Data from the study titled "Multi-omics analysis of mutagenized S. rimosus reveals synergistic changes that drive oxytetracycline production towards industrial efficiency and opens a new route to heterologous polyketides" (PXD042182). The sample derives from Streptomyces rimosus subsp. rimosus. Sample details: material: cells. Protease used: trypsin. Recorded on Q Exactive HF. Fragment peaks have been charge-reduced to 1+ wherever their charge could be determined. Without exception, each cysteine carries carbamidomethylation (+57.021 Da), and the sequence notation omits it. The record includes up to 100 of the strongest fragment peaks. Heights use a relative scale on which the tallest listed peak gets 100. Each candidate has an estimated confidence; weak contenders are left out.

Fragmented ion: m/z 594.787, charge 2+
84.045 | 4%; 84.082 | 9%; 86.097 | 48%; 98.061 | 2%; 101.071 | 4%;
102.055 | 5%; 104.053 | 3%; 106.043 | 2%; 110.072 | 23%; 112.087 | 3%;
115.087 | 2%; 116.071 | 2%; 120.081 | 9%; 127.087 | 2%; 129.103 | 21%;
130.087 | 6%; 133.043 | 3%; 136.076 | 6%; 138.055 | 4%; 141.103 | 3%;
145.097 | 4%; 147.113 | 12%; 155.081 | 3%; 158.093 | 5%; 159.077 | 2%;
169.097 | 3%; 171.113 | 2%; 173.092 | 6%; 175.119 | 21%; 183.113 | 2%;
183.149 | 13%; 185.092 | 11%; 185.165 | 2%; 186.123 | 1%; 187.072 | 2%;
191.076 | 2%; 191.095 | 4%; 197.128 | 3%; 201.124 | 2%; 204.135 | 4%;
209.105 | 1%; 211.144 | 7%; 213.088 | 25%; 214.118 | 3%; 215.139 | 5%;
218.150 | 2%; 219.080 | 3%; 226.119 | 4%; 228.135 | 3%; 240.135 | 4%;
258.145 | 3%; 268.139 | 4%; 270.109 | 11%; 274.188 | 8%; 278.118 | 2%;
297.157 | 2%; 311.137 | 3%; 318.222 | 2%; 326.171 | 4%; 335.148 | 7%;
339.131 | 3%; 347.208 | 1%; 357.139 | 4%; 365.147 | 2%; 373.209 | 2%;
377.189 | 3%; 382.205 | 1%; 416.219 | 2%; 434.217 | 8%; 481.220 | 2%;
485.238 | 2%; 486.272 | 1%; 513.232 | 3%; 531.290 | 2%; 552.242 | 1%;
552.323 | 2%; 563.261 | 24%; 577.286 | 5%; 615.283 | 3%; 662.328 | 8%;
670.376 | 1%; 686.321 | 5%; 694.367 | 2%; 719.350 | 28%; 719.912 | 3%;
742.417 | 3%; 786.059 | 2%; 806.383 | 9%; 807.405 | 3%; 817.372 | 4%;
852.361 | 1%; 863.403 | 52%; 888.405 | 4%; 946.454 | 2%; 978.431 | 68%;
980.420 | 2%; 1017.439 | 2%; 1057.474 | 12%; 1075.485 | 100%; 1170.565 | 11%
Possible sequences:
* LPDGSGVEVCR, 99%
Modifications: only the fixed ones | Chemical formula: C48H81N15O18S | Calculated monoisotopic mass: 1187.5605 Da | Share of listed intensity explained: 63% | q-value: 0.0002 | Organism: Streptomyces rimosus | Measured neutral mass: 1187.559 Da
Peak labels: 175.119 = y1, 335.148 = y2, 434.217 = y3, 563.261 = y4, 662.328 = y5, 719.350 = y6, 806.383 = y7, 863.403 = y8, 978.431 = y9, 1075.485 = y10, 211.144 = b2, 326.171 = b3, 158.093 = y1-NH3, 1057.474 = y10-H2O, 183.149 = a2, 185.092 = int. PD-CO, 213.088 = int. PD, 270.109 = int. PDG, 357.139 = int. PDGS, 513.232 = int. PDGSGV, 84.045 = immonium E-H2O, 86.097 = immonium L/I, 102.055 = immonium E, 112.087 = immonium R-NH3, 133.043 = immonium C(cam)